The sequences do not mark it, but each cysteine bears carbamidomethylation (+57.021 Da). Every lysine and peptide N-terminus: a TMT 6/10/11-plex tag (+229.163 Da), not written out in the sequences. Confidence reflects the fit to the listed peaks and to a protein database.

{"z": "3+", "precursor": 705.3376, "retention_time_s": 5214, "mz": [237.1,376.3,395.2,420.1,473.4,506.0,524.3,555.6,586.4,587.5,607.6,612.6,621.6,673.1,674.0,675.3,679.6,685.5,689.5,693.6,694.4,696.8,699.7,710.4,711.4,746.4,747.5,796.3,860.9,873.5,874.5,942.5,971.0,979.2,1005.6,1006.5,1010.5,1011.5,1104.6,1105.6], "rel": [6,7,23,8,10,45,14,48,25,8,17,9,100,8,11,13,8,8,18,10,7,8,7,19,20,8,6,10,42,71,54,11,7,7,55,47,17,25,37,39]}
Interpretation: SVGICGSDVHYWEYGR
Confidence: firm
Close rivals: none close
Precursor error: +0.9 ppm | Explained intensity: 57% | Source protein: Sorbitol dehydrogenase (SORD, Q00796) | Position in protein: 41-56 | Species: Homo sapiens | Observed mass: 2112.991 Da | Cleavage: one end was not made by the enzyme | Order not shown by the fragments: S1-G3, G6-D8, Y14-R16
Annotated peaks: 395.2 -> y3 +YGR, 524.3 -> y4 +E, 710.4 -> y5 +W, 873.5 -> y6 +Y, 1010.5 -> y7 +H, 506.0 -> y7²⁺, 555.6 -> y8²⁺ +V, 473.4 -> b3 +SVG, 237.1 -> b3²⁺, 586.4 -> b4 +I, 746.4 -> b5 +C, 1005.6 -> b8 +GSD, 1104.6 -> b9 +V, 621.6 -> b10²⁺ +H, 796.3 -> b12²⁺ +YW, 612.6 -> b10-H2O²⁺ or y9²⁺, 699.7 -> precursor-H2O³⁺, 587.5 -> b4+i

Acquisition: Source species: Homo sapiens. Enzymatic digestion was performed using trypsin. Recorded with CID fragmentation (instrument: Orbitrap Fusion Lumos). The fragment scans are low resolution (about ±0.5 m/z).